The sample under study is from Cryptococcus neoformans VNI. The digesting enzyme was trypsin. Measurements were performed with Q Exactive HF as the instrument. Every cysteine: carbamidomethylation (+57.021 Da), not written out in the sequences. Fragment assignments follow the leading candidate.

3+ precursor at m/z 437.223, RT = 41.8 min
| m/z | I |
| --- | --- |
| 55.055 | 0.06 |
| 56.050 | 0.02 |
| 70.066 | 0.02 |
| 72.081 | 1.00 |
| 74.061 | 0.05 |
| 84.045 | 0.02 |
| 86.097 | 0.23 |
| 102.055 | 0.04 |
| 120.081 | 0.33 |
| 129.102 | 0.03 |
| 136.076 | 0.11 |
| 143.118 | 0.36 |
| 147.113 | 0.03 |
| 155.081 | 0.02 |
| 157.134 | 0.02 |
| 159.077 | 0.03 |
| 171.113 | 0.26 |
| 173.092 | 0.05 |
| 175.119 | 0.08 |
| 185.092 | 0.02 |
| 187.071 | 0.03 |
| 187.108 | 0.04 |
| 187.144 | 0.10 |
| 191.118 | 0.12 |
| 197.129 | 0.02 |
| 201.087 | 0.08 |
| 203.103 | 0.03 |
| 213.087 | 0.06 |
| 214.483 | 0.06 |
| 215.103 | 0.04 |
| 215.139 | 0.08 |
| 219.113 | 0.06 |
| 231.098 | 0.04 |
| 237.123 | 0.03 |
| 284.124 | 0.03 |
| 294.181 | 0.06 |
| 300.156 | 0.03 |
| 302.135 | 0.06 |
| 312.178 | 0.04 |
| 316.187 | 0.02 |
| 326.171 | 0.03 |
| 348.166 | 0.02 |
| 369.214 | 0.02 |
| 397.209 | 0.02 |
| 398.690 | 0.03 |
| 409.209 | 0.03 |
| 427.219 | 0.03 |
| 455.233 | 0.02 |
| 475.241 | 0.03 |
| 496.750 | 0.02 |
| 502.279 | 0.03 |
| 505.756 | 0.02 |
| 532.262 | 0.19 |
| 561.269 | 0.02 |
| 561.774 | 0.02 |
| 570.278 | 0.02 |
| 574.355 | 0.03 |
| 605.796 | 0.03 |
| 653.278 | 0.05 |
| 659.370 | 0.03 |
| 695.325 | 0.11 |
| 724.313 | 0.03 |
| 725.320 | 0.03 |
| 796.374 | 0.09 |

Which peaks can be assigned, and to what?
imm(V) = 72.081; imm(T) = 74.061; imm(E-18) = 84.045; imm(L/I) = 86.097; imm(E) = 102.055; imm(Y) = 136.076; a2 = 143.118; b2 = 171.113; internal AE-28 = 173.092; y1 = 175.119; internal TL-28 = 187.144; internal TL-18 = 197.129; internal AE = 201.087; internal ET-28 = 203.103; internal ET-18 = 213.087; internal TL = 215.139; internal ET = 231.098; internal AET-18 = 284.124; b3 = 300.156; internal AET = 302.135; y2 = 312.178; internal TLT = 316.187; y5^2 = 348.166; y6^2 = 398.690; y7^2 = 455.233; y3 = 475.241; y8-18^2 = 496.750; y8^2 = 505.756; y4 = 532.262; y9-18^2 = 561.269; y9-18^2 M+1 = 561.774; y9^2 = 570.278; y10^2 = 605.796; y5 = 695.325; y6 = 796.374

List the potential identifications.
VAETLTYGYHR [99%]

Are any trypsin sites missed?
Count: 0.

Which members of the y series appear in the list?
y1, y2, y3, y4, y5, y6, y7, y8, y9 and y10.

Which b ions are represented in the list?
b2 and b3.